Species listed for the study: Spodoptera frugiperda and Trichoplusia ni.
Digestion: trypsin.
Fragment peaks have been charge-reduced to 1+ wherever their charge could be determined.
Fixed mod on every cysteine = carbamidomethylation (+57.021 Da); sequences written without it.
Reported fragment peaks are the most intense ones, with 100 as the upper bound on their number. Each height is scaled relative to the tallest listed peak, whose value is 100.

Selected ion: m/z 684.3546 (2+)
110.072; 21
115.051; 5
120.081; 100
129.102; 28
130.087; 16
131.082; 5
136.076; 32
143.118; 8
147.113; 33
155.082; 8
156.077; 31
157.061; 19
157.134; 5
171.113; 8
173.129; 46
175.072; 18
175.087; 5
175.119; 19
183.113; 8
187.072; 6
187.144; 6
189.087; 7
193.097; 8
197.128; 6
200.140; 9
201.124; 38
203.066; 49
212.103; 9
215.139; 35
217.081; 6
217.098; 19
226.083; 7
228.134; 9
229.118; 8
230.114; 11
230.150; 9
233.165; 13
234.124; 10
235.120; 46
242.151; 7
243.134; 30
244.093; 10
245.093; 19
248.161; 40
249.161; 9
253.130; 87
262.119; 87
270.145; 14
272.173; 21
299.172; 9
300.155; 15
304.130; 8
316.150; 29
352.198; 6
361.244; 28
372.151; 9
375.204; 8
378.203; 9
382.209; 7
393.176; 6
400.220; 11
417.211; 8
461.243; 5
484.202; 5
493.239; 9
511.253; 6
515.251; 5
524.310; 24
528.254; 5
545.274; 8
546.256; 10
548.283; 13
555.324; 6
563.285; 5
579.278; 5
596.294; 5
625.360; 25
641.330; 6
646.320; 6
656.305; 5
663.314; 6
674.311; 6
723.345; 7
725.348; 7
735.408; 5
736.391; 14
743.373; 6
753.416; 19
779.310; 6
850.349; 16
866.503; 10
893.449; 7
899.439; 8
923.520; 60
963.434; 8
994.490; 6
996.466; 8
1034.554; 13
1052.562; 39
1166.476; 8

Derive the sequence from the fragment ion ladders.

The precursor m/z of 684.3546 at charge 2+ translates to a neutral mass of 1366.695 Da.

y ladder as read from the C-terminus, with water plus a proton (19.018) as the base:
y1 147.113: +128.095 = K
y2 248.161: +101.048 = T
y3 361.244: +113.083 = L/I
y4 524.310: +163.066 = Y
y5 625.360: +101.050 = T
y6 753.416: +128.056 = Q
y7 866.503: +113.087 = L/I
y8 923.520: +57.017 = G
y9 1052.562: +129.042 = E
MH+ minus the last y ion: 315.14 = perhaps E + W (order unknown)

b series, read from the N-terminus, beginning at a proton (1.007):
b2 203.066: +202.059 = perhaps A + M, or D + S (order unknown)
b3 316.150: +113.084 = L/I

The steps fix [202.059 Da]LEGLQTYLTK, where a mass stands for residues that they leave open. Read L as L or I.

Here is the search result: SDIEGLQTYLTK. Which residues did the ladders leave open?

Gap 202.059 -> SD (202.059)
Calculated mass 1366.698 Da; observed 1366.695 Da.

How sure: high, 99%
Ion assignments:
ion	m/z
y1-H2O	129.102
y1-NH3	130.087
imm Y	136.076
y1	147.113
a2	175.072
b2	203.066
y2-H2O	230.150
y2	248.161
int. GLQ	299.172
int. IEG	300.155
b3	316.150
y3	361.244
int. TYL	378.203
int. QTY	393.176
int. GLQT	400.220
b5-H2O	484.202
y4	524.310
y5	625.360
b7-H2O	725.348
y6-H2O	735.408
y6-NH3	736.391
y6	753.416
y7	866.503
y8	923.520
y9-H2O	1034.554
y9	1052.562